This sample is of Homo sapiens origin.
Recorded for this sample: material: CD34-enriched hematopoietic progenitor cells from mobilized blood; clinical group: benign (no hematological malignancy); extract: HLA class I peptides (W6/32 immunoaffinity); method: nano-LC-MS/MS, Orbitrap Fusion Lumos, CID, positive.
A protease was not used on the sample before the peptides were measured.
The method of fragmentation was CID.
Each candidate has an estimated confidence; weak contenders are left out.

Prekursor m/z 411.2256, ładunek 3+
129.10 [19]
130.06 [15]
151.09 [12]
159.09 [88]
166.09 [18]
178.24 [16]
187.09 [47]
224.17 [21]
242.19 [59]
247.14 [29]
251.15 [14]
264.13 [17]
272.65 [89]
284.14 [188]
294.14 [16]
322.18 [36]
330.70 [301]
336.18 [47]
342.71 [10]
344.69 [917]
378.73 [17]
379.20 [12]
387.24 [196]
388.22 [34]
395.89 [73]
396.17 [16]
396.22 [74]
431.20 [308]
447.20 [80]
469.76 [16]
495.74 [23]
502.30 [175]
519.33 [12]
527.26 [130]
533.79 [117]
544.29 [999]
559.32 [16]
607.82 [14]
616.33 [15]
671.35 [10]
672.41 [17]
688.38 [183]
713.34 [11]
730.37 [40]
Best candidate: KLYPWIHQF, almost certain
Modified residues: none; Calculated monoisotopic mass: 1230.6550 Da; Precursor error: +0.0 ppm; Matched intensity: 84%; Bond coverage: 6 of 8; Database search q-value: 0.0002; Source protein: Carnosine N-methyltransferase (CARNMT1, Q8N4J0); Protein positions: 252-260; Protein's organism: Homo sapiens; Precursor neutral mass: 1230.655 Da
Fragment matches: 159.09 -> Imm-W | 166.09 -> y1 | 224.17 -> b2-H2O | 242.19 -> b2 | 251.15 -> int(IH) | 264.13 -> y4-NH3^2 | 272.65 -> y4^2 | 284.14 -> int(PW) | 294.14 -> y2 | 336.18 -> b5-NH3^2 | 344.69 -> b5^2 | 379.20 -> int(IHQ) | 387.24 -> b3-H2O | 388.22 -> b3-NH3 | 431.20 -> y3 | 447.20 -> int(YPW) | 469.76 -> b7^2 | 495.74 -> y7^2 | 502.30 -> b4 | 527.26 -> y4-NH3 | 533.79 -> b8^2 | 544.29 -> y4 | 616.33 -> prec^2 | 671.35 -> b5-NH3 | 688.38 -> b5 | 713.34 -> y5-NH3 | 730.37 -> y5